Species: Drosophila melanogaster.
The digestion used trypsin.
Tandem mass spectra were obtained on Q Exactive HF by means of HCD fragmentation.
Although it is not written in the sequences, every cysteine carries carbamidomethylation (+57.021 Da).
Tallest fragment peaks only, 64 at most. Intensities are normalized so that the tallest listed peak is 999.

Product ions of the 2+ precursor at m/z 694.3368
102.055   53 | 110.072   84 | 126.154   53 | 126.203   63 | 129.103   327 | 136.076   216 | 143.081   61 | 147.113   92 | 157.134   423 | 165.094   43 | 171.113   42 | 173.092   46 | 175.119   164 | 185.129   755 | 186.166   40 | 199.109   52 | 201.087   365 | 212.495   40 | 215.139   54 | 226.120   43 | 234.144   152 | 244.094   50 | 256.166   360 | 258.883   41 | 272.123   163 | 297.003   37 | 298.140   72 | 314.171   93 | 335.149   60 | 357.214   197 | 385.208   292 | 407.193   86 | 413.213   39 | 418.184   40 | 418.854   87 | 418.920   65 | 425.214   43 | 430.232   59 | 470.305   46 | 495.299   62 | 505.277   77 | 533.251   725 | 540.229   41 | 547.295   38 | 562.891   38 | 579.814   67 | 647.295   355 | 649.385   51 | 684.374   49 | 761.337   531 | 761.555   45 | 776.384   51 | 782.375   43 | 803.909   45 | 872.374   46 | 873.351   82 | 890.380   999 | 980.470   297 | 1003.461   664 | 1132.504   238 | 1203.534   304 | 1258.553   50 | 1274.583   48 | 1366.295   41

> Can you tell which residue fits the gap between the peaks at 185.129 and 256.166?
Delta = 71.037; match: alanine (A) (residue mass 71.037).

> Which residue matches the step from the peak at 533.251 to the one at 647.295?
The residue mass of asparagine (N) is 114.043, which matches the gap of 114.044.

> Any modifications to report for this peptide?
No modification to report.

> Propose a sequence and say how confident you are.
1. LAAEIENNPTCR (confidence 0.99)

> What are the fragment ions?
102.06,imm E
143.08,int. AA
157.13,a2
171.11,int. PT-CO
173.09,int. AE-CO
175.12,y1
185.13,b2
199.11,int. PT
201.09,int. AE
244.09,int. EN
256.17,b3
272.12,int. AAE
314.17,int. AEI
335.15,y2
357.21,a4
385.21,b4
418.18,y3-H2O
533.25,y4
647.30,y5
761.34,y6
872.37,y7-H2O
873.35,y7-NH3
890.38,y7
1003.46,y8
1132.50,y9
1203.53,y10
1274.58,y11

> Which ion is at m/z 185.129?
That's b2 at m/z 185.129, in other words the first 2 residues (LA), charge 1+.

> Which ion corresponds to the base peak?
Peak m/z 890.380 -> y7: the last 7 residues (ENNPTCR), charge 1+.

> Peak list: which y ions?
y1, y2, y4, y5, y6, y7, y8, y9, y10 and y11.